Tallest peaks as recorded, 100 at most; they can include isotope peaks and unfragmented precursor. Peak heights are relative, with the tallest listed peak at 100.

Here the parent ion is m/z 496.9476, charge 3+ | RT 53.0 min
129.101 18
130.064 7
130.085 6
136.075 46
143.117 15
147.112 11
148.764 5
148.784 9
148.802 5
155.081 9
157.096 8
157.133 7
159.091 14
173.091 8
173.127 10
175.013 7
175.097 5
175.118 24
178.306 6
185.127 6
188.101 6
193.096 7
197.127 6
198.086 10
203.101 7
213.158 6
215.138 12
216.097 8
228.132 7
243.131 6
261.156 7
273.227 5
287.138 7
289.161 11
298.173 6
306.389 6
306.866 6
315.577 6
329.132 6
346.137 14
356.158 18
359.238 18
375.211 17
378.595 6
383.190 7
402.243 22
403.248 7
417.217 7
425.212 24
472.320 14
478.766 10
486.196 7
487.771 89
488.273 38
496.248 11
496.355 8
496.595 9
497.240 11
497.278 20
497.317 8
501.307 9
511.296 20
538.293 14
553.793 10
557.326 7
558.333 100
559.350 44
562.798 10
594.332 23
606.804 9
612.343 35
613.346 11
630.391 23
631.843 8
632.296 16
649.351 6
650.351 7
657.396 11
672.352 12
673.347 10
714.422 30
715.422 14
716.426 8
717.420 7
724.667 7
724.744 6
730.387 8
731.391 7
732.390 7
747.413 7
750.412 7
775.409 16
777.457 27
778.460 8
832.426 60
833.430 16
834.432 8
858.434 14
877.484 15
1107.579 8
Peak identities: 175.118 y1 +R, 289.161 y2 +N, 402.243 y3 +L, 501.307 y4 +V, 558.333 y5 +G, 657.396 y6 +V, 714.422 y7 +G, 877.484 y8 +Y, 511.296 b4, 612.343 b5 +T, 775.409 b6 +Y, 832.426 b7 +G, 594.332 b5-H2O, 649.351 b12-NH3++, 747.413 a6, 298.173 int(SPL), 136.075 Imm-Y, 403.248 y3 isotope, 613.346 b5 isotope, 715.422 y7 isotope, 716.426 y7 2nd isotope, 833.430 b7 isotope, 834.432 b7 2nd isotope
Putative peptide: [+57.0215]-RSPLTYGVGVLNR
Reliability: low, 55%
Other candidates: something unlisted - low, 45%
Neutral mass: 1487.821 Da

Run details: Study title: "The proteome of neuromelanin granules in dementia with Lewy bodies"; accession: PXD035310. The sample was taken from Homo sapiens. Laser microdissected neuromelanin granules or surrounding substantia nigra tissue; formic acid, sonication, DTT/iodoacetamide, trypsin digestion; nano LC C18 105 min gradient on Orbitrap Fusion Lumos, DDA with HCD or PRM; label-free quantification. The enzyme used for digestion was trypsin. For these measurements the instrument was Orbitrap Fusion Lumos and fragmentation was done by HCD.